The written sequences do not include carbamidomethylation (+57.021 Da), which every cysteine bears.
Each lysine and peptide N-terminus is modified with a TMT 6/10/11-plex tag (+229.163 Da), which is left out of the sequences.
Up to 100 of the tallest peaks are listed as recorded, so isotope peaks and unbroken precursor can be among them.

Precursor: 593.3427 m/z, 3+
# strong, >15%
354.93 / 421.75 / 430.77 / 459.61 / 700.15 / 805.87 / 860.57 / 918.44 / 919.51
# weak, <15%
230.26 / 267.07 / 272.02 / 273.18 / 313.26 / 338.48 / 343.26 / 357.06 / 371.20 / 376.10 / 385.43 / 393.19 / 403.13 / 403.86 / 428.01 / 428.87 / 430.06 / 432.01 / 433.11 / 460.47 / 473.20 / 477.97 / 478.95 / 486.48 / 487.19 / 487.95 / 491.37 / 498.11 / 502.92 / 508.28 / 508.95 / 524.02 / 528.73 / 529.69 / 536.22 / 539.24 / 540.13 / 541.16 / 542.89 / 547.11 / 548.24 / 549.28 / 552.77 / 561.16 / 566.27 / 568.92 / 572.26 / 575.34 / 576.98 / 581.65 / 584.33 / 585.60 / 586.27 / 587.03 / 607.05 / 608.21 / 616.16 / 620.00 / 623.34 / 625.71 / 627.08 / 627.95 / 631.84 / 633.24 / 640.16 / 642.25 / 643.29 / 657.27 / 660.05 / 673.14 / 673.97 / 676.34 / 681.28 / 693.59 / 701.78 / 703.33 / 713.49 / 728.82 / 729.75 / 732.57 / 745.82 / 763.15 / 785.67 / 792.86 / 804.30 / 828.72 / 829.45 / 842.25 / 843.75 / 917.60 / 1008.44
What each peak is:
y1+ +K 376.10
y2+ +G 433.11
y3+ +D 548.24
y4+ +Q 676.34
y6+ +PS 860.57
y6++ 430.77
y7++ +L 487.19
y8++ +Y 568.92
b4+ 642.25
b6+ +YL 918.44
b6++ 459.61
b7++ +P 508.28
y6-H2O++ 421.75
y3+ 13C 549.28
b4+ 13C 643.29
b6+ 13C 919.51
Candidate: DLALYLPSQDGK [high]
Elemental formula: C75[13C]8H134N16[15N]2O24 | Precursor mass error: +2.0 ppm | Backbone bonds with an ion: 8 of 11 | Organism: Mus musculus

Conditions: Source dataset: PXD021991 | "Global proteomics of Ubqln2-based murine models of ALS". Organisms in this study: Homo sapiens and Mus musculus. Experimental condition: material: hippocampus; tmt channels: Ubqln2 knockout and wild type littermates mixed; method: TMT10-plex SPS-MS3, Orbitrap Fusion; fraction: 11. Enzyme: trypsin. The method of fragmentation was CID. The fragment scans are low resolution (about ±0.5 m/z).